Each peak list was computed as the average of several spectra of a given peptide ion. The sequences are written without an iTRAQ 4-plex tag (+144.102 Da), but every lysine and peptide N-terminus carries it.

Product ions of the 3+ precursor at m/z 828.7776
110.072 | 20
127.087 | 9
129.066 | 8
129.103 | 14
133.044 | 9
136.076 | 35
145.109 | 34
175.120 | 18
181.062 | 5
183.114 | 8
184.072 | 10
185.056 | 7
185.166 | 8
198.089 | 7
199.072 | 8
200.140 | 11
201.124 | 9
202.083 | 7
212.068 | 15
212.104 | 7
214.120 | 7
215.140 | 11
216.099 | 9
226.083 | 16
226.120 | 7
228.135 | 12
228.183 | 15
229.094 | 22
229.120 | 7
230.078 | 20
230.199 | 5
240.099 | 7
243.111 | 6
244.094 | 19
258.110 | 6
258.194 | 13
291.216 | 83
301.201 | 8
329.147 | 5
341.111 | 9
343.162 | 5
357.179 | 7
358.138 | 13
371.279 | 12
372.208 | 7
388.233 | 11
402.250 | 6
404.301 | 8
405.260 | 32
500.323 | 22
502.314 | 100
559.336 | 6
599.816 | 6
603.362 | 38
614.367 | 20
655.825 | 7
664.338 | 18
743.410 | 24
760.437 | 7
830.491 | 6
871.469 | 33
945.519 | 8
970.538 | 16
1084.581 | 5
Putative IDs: {"LLENEQVNNELVDNITPNK": 0.99}
Formula: C101[13C]6H178N28[15N]2O37 | Residues whose order the peaks leave open: N9-V12, N14-I15
Peak assignments:
ion	m/z
intact tag	145.109
internal QV-CO	200.140
internal DN-CO	202.083
internal PN	212.104
internal VN	214.120
internal IT	215.140
internal EN-CO	216.099
internal EN-H2O	226.083
internal QV	228.135
internal NN	229.094
internal DN	230.078
a1	230.199
internal EQ-H2O	240.099
internal EN	244.094
internal EQ	258.110
b1	258.194
y1	291.216
internal VDN	329.147
internal DNI	343.162
internal LEN	357.179
internal NNE	358.138
b2	371.279
y2-NH3	388.233
y2	405.260
b3	500.323
y3	502.314
y4	603.362
b4	614.367
b5	743.410
y6	830.491
b6	871.469
y7	945.519
b7	970.538
b8	1084.581

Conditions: Taxonomy: Plasmodium falciparum. Peptides were fragmented with HCD.